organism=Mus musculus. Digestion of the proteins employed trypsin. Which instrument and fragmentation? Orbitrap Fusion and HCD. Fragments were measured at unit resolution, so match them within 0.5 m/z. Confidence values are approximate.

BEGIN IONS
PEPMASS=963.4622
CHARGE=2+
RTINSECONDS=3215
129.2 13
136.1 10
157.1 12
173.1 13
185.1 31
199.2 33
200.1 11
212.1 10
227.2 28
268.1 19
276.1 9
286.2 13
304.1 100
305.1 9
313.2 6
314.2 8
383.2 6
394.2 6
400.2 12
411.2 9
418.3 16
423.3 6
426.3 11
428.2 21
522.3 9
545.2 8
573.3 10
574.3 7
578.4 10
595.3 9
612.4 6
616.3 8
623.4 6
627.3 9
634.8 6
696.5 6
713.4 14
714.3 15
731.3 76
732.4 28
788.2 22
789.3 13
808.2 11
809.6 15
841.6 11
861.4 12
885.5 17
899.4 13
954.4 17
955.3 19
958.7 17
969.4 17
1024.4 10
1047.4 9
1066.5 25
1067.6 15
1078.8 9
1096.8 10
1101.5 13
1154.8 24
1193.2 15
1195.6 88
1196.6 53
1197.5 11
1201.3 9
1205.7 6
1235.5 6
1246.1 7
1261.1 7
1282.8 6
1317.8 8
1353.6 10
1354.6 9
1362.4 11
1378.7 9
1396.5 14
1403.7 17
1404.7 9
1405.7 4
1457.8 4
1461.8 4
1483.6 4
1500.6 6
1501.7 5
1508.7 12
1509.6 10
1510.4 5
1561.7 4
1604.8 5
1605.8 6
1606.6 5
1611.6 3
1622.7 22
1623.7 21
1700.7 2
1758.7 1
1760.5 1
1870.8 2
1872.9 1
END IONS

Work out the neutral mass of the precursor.
1924.910 Da, which is the difference m/z − 1.00728 multiplied by 2.

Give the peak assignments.
304.1 [y3]; 418.3 [y4]; 731.3 [y7]; 1353.6 [y12]; 1500.6 [y13]; 227.2 [b2]; 426.3 [b4]; 573.3 [b5]; 1066.5 [b9]; 1195.6 [b10]; 1508.7 [b13]; 1622.7 [b14]; 286.2 [y3-H2O]; 400.2 [y4-H2O]; 616.3 [y6-H2O]; 714.3 [y7-NH3]; 1483.6 [y13-NH3]; 1611.6 [y14-NH3]; 885.5 [b8-H2O]; 1604.8 [b14-H2O]; 1605.8 [b14-NH3]; 199.2 [a2]; 545.2 [a5]; 954.4 [precursor-H2O++]; 136.1 [imm. Y]; 732.4 [y7 13C]; 1067.6 [b9 13C]; 1196.6 [b10 13C]; 1354.6 [y12 13C]; 1501.7 [y13 13C]; 1509.6 [b13 13C]; 1606.6 [b14-NH3 13C]; 1623.7 [b14 13C]

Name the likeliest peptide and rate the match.
#1 IIAQFSKDYEPTDNPST 99%

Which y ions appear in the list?
y3, y4, y7, y12 and y13.

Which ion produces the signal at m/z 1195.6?
m/z 1195.6 = b10; the first 10 residues (IIAQFSKDYE), charge 1+.